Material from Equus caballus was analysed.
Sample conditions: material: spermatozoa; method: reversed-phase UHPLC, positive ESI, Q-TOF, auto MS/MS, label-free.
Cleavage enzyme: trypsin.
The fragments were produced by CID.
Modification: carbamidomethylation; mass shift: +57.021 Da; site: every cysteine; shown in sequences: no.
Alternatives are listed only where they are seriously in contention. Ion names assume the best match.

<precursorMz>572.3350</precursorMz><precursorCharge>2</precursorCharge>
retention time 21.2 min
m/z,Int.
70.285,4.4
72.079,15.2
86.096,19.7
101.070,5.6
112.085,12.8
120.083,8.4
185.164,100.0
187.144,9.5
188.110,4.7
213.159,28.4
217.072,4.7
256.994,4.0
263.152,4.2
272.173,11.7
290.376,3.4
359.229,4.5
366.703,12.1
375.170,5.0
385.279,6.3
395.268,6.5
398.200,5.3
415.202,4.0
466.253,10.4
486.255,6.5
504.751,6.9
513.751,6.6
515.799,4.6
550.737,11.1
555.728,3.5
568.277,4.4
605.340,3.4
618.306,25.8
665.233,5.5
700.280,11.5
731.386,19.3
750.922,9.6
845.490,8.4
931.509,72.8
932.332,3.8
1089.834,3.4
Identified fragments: y5 (618.306), y6 +I (731.386), y8 +SI (931.509), y8 2+ (466.253), y9 2+ +V (515.799), b2 +LV (213.159), y4-NH3 (486.255), b4-H2O (395.268), a2 (185.164), immonium V (72.079), immonium L/I (86.096), immonium Q (101.070)
What it could be:
  LVSIIDQIDK (90%)
Molecular formula: C51H90N12O17
Theoretical neutral mass: 1142.6547 Da
Explained intensity: 63%
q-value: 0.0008
Protein: Radial spoke head protein 9 homolog (RSPH9, A0A9L0TK33)
Organism: Equus caballus
Neutral mass: 1142.655 Da
Order taken from the database: S3-I4, D6-K10